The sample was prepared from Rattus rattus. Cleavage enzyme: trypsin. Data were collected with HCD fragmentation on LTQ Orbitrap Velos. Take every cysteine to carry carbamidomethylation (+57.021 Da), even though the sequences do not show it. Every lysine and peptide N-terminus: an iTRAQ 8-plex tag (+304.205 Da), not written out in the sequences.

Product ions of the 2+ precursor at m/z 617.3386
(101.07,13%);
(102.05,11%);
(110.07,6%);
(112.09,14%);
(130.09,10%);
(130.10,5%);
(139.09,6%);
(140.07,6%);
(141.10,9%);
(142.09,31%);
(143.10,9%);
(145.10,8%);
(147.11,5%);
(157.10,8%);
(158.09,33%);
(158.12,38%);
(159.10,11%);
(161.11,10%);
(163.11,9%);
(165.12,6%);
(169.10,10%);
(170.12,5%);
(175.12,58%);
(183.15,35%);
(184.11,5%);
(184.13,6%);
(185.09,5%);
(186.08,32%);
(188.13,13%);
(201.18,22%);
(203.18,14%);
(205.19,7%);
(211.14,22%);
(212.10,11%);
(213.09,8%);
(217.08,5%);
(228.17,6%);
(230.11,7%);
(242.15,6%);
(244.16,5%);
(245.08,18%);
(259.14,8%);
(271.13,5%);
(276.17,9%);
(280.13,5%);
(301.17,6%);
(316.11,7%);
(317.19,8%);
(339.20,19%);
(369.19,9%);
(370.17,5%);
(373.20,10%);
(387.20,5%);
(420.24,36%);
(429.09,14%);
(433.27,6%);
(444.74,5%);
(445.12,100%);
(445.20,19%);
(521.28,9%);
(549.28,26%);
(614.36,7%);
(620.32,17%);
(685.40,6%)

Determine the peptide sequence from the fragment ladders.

The precursor, m/z 617.3386 with charge state 2+, has neutral mass 1232.663 Da.

The y-ion series, read from the C-terminus, with a start of 19.018 (water plus a proton):
y1 175.12: +156.10 = R
y2 276.17: +101.05 = T
y? 614.36: +338.19 = a gap that this step does not resolve
y? 685.40: +71.04 = A
Subtracting the last y ion from MH+: 548.27 = tentatively D + E, after taking off the terminal +304.21, order unknown

The b ladder begins at 1.007 (a proton) and is read from the N-terminus:
b1 420.24: +419.23 = D with the terminal +304.21
b2 549.28: +129.04 = E
b3 620.32: +71.04 = A

Putting the steps together: DEA(338.19 Da)TR. This is not a full sequence.

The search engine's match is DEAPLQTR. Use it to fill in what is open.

338.19: PLQ, 338.195 by calculation
Total: 1232.667 Da calculated, 1232.663 Da from the precursor.

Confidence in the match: 99%
Fragment assignments:
y1 175.12
b1 420.24
y1-NH3 158.09
b2 549.28
int. PLQ 339.20
b3 620.32
immonium R-NH3 112.09
immonium Q 101.07
immonium E 102.05
a2 521.28
y2 276.17
y2-NH3 259.14
y5 614.36
y6 685.40
y3-NH3 387.20